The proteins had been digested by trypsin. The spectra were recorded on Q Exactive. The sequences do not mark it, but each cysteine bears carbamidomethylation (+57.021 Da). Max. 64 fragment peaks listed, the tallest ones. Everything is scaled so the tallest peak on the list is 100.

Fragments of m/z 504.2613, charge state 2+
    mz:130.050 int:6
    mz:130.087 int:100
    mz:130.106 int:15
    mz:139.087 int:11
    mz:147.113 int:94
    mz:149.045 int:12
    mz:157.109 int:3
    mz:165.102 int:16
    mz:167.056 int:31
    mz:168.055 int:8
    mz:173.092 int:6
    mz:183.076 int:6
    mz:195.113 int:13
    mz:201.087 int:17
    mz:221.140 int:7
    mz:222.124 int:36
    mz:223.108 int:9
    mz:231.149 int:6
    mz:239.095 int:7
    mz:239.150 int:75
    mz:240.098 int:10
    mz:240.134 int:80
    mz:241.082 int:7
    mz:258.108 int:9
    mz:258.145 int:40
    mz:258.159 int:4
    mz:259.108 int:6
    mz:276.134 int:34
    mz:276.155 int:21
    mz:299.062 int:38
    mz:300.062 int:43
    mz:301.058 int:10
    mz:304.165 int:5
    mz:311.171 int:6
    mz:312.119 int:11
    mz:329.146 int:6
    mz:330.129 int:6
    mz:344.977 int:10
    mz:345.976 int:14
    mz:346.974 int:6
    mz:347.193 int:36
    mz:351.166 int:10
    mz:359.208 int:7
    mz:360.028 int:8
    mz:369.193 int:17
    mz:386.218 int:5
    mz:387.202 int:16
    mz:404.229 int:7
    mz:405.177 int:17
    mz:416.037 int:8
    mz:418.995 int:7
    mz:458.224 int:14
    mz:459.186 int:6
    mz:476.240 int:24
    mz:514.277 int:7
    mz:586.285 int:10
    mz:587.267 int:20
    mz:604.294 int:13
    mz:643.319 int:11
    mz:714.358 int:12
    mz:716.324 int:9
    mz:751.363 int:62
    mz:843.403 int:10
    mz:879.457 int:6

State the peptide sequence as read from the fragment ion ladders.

The precursor appears at m/z 504.2613 with charge 2+; its neutral mass is 1006.508 Da.

The y-ion series, read from the C-terminus, with a start of 19.018 (water plus a proton):
y1 147.113: +128.095 = K
y2 276.155: +129.042 = E
y3 347.193: +71.038 = A
y4 476.240: +129.047 = E
y5 604.294: +128.054 = Q
y6 751.363: +147.069 = F
y7 879.457: +128.094 = K
From the last y ion to the whole peptide (MH+): 128.06 = Q

The peptide comes out as QKFQEAEK, calculated mass 1006.508 Da.

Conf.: 0.99
Annotation: 130.087 = y1-NH3, 147.113 = y1, 240.134 = b2-NH3, 239.150 = b2-H2O, 751.363 = y6, 258.145 = y2-H2O, 347.193 = y3, 276.134 = FQ internal, 476.240 = y4, 276.155 = y2, 587.267 = y5-NH3, 201.087 = EA internal, 405.177 = FQE internal, 387.202 = b3-NH3, 458.224 = y4-H2O, 604.294 = y5, 714.358 = b6-H2O, 643.319 = b5-H2O, 312.119 = EAE-H2O internal, 586.285 = y5-H2O, 843.403 = b7-H2O, 240.098 = QE-H2O internal, 258.108 = QE internal, 514.277 = b4-H2O, 404.229 = b3, 173.092 = EA-CO internal, 330.129 = EAE internal, 183.076 = EA-H2O internal, 329.146 = QEA internal, 879.457 = y7, 386.218 = b3-H2O